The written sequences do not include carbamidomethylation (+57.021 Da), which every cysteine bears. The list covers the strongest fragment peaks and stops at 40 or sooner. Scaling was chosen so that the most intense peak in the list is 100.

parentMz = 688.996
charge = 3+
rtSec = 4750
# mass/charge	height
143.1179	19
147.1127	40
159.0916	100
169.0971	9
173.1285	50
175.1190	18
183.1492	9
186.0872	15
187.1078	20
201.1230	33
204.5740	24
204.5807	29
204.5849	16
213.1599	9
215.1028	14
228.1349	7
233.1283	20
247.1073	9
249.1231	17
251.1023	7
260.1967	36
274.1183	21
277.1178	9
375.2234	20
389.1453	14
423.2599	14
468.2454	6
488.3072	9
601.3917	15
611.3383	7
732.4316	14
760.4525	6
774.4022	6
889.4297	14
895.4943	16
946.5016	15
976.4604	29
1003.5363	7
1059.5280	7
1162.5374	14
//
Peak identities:
- 147.11: y1
- 260.20: y2
- 375.22: y3
- 488.31: y4
- 601.39: y5
- 732.43: y6
- 895.49: y7
- 274.12: b2-18
- 389.15: b3-17
Call: QYNSGTYNNQYMLLDLK (prob. 0.90)
PTMs: none
Elemental formula: C91H137N23O30S
Calculated monoisotopic mass: 2063.9622 Da
Intensity explained: 25%
Bond coverage: 7 of 16
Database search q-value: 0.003
Stretches of unproven order: Q1-Q10

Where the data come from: Protease: trypsin. Measured on Q Exactive.